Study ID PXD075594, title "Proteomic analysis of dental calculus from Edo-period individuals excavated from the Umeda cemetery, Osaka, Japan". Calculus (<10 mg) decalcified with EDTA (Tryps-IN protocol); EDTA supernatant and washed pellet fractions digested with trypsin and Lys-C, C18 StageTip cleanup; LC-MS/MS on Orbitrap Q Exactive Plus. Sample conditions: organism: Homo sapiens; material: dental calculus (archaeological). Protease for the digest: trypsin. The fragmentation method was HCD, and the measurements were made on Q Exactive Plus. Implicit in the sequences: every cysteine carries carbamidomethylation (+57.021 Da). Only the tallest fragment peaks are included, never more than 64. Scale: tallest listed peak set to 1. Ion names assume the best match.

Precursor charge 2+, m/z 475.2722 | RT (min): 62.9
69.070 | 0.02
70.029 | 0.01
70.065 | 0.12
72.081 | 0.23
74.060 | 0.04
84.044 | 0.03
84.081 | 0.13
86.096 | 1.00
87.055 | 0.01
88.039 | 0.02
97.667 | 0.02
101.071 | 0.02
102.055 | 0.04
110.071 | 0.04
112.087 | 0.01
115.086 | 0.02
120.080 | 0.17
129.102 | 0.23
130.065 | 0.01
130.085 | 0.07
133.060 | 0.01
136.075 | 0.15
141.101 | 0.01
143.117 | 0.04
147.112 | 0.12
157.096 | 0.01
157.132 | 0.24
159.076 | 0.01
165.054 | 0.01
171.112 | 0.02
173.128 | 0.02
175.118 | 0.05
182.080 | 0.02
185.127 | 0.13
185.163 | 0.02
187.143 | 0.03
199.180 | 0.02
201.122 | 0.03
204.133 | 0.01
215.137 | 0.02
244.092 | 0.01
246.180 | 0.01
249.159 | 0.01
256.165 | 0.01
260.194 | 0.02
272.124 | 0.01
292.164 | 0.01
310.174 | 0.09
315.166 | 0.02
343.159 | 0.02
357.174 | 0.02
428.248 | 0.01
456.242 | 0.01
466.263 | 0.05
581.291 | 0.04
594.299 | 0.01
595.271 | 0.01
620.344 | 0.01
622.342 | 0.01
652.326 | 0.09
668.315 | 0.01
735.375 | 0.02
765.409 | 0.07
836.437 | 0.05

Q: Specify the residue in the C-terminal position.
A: Lysine, K.

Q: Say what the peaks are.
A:
147.112,y1
310.174,y2
466.263,y4
581.291,y5
652.326,y6
765.409,y7
185.127,b2
129.102,y1-H2O
130.085,y1-NH3
292.164,y2-H2O
157.132,a2
157.096,internal GV
244.092,internal AN[Deamidated]G
256.165,internal AIA
272.124,internal N[Deamidated]GV
343.159,internal AN[Deamidated]GV
357.174,internal IAN[Deamidated]G
72.081,immonium V
84.081,immonium K-NH3
86.096,immonium L/I
136.075,immonium Y

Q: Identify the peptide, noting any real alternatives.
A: LAIAN[Deamidated]GVYK
Reliability: 99%
Close rivals: -

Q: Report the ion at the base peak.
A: The peak at m/z 86.096 is the ion immonium L/I, which here means the immonium ion of leucine or isoleucine.

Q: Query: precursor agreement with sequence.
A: +1.9 ppm, based on a calculated m/z of 475.2713.

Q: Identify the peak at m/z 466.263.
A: Ion: y4. m/z: 466.263. Corresponds to the last 4 residues (GVYK), charge 1+.

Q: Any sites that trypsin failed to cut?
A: No site was missed.